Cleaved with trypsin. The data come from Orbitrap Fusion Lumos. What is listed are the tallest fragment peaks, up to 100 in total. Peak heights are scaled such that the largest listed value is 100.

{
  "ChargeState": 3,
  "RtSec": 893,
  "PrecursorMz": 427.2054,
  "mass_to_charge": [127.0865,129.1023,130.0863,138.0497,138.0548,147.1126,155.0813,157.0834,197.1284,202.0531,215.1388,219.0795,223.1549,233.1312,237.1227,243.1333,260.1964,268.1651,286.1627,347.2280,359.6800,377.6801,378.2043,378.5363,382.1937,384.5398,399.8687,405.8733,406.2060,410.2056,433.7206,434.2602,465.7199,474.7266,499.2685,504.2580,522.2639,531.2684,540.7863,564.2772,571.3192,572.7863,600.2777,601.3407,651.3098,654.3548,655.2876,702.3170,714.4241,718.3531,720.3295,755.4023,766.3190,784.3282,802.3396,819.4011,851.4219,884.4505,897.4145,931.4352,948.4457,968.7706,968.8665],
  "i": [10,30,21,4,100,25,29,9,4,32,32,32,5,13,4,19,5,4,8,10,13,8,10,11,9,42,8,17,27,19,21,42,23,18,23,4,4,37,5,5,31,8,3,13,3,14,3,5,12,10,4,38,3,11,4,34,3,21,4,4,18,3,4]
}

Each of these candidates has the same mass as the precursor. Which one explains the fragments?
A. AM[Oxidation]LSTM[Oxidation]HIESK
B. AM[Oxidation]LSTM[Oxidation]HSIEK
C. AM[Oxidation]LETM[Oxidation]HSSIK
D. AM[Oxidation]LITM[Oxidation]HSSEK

C - AM[Oxidation]LETM[Oxidation]HSSIK. b and y ions that find a matching peak: 5 for A, 5 for B, 14 for C and 5 for D.

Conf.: secure
What each peak is: 129.1023 y(1)-18, 130.0863 y(1)-17, 147.1126 y(1), 155.0813 b(2)-64, 219.0795 b(2), 260.1964 y(2), 268.1651 b(3)-64, 286.1627 y(5)^2, 347.2280 y(3), 359.6800 y(6)^2, 378.2043 y(7)-64^2, 405.8733 p-64^3, 410.2056 y(7)^2, 434.2602 y(4), 465.7199 y(8)-18^2, 474.7266 y(8)^2, 499.2685 y(9)-64^2, 522.2639 y(9)-18^2, 531.2684 y(9)^2, 571.3192 y(5), 654.3548 y(6)-64, 718.3531 y(6), 755.4023 y(7)-64, 819.4011 y(7), 884.4505 y(8)-64, 948.4457 y(8)